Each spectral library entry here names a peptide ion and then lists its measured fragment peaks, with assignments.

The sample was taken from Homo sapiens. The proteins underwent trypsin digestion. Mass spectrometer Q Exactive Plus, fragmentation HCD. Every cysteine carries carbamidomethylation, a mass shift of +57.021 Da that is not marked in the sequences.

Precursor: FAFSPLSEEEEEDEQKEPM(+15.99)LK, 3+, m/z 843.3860
(102.0553,3) immonium E
(103.0548,3)
(120.0810,100) immonium F
(129.1024,10) y1-H2O
(130.0865,3) y1-NH3
(136.0758,3)
(141.1021,3)
(147.1128,7) y1
(157.0968,3) SP-CO internal
(169.0971,4)
(175.1189,7)
(183.1494,14) PL-CO internal
(185.0922,3) SP internal
(186.1237,6)
(191.1180,38) a2
(207.1131,9) FS-CO internal
(211.1441,7) PL internal
(219.1130,41) b2
(235.1077,14) FS internal
(245.0969,3) PM(+15.99) internal
(259.0921,3) EE internal
(260.1969,4) y2
(261.1230,3)
(280.1656,3) SPL-H2O internal
(298.1767,7) SPL internal
(306.1447,4) AFS internal
(321.1592,7)
(366.1810,10) b3
(427.2256,4)
(435.2005,3) b4-H2O
(440.2877,15) y4-CH4SO
(453.2131,5) b4
(504.2853,31) y4
(556.2640,4) PLSEE internal
(569.3282,3) y5-CH4SO
(615.3206,4) y5-H2O
(633.3271,7) y5
(685.3013,3) PLSEEE internal
(692.6503,6)
(759.8740,4)
(761.4296,5) y6
(889.4846,3) y7
(889.8878,3) y14++
(901.4021,6) y15-CH4SO++
(933.4038,11) y15++
(989.9415,4) y16++
(1006.4713,9) y17-CH4SO++
(1006.9702,12) y17-CH4SO++ isotope
(1007.4886,8)
(1008.5471,3)
(1018.5344,3) y8
(1029.9712,3)
(1038.4725,16) y17++
(1049.9873,3) y18-CH4SO++
(1058.4103,3)
(1069.5568,3) y9-CH4SO
(1081.9873,4) y18++
(1133.5510,4) y9
(1156.0200,3)
(1262.6102,3)
(1391.6399,3) y11
(1518.7529,3)
(1520.6973,3)
(1572.6678,4)
Assignment confidence: almost certain

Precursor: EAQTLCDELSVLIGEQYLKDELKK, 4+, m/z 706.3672
(101.0714,35) immonium Q
(102.0551,32) a1
(120.0810,36)
(129.1023,100) y1-H2O
(130.0497,11)
(130.0861,25) y1-NH3
(136.0755,32) immonium Y
(147.1128,41) y1
(157.1326,12)
(159.1126,21) SV-CO internal
(175.1186,22)
(183.0759,15) b2-H2O
(185.1636,14)
(187.0712,15) GE internal
(187.1075,30) SV internal
(187.1440,22)
(197.1276,13)
(199.1802,32)
(201.0870,16) b2
(201.1233,16) LS internal
(217.0801,11) DE-CO internal
(227.7723,12)
(243.1338,16) EL internal
(245.0766,27) DE internal
(275.2086,20) y2
(276.0644,20) CD internal
(282.1804,13) LSV-H2O internal
(283.1412,13)
(300.1909,26) LSV internal
(311.1343,27) b3-H2O
(315.1295,16) GEQ internal
(388.2911,16) y3
(394.1704,33)
(405.1068,23) CDE internal
(412.1823,24) b4-H2O
(488.2867,11)
(507.2560,24)
(517.3323,14) y4
(522.3013,12)
(525.2638,22) b5-H2O
(543.2713,19) b5
(561.8319,13)
(632.3604,20) y5
(667.3568,12) y11-NH3++
(675.8662,74) y11++
(702.3743,23)
(703.8693,11)
(732.4094,81) y12++
(788.9476,48) y13++
(789.4581,69)
(838.9825,27)
(873.5421,11) y7
(881.9893,28) y15++
(882.5085,36)
(902.4860,12)
(929.3708,13) b8-H2O
(947.3760,23) b8
(1026.5906,13)
(1036.6014,12) y8
(1037.5948,14)
(1076.5144,17)
(1350.7025,33)
(2729.9001,13)
(2873.1328,11)
Assignment confidence: almost certain